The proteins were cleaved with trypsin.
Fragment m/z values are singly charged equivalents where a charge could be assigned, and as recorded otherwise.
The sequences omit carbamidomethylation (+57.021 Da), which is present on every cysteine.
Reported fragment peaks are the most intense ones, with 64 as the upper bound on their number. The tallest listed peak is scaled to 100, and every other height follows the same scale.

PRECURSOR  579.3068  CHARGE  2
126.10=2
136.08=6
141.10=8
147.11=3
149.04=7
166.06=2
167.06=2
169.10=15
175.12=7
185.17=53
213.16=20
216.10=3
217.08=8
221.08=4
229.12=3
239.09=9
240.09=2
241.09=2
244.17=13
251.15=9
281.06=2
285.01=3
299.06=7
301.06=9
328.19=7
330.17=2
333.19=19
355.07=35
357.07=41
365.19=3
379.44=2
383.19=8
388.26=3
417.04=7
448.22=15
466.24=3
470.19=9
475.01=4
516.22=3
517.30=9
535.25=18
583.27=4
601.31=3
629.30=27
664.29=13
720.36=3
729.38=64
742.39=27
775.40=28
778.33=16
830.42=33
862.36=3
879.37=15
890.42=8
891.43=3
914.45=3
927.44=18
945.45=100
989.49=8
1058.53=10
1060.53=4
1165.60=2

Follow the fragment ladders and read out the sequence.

With a charge of 2+, the precursor at m/z 579.3068 amounts to 1156.599 Da as a neutral molecule.

y fragments, read from the C-terminus, starting with one water and one proton (19.018):
y1 147.11: +128.09 = K
y3 388.26: +241.15 = a gap consistent with L/I + Q
y4 517.30: +129.04 = E
y6 729.38: +212.08 = a gap consistent with D + P
y7 830.42: +101.04 = T
y8 945.45: +115.03 = D
y9 1058.53: +113.08 = L/I
Between the last y ion and the whole peptide (MH+): 99.08 = V

The b-ion series, read from the N-terminus, with a start of 1.007 (one proton):
b2 213.16: +212.15 = a gap consistent with L/I + V
b3 328.19: +115.03 = D

Together the steps give VLDT<gap 212.08>E<gap 241.15>K, with each open stretch written as its mass. L is written for L/I.

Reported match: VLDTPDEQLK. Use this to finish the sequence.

212.08 = PD (calculated 212.080)
241.15 = QL (calculated 241.143)
Its calculated mass is 1156.598 Da, and the precursor gives 1156.599.

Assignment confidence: very high, 99%
Assignments:
  147.11 y1 +K
  388.26 y3 +QL
  517.30 y4 +E
  729.38 y6 +PD
  365.19 y6 2+
  830.42 y7 +T
  945.45 y8 +D
  1058.53 y9 +L
  213.16 b2 +VL
  328.19 b3 +D
  927.44 y8-H2O
  185.17 a2
  217.08 int DT
  229.12 int LD
  330.17 int LDT
  470.19 int PDEQ
  583.27 int PDEQL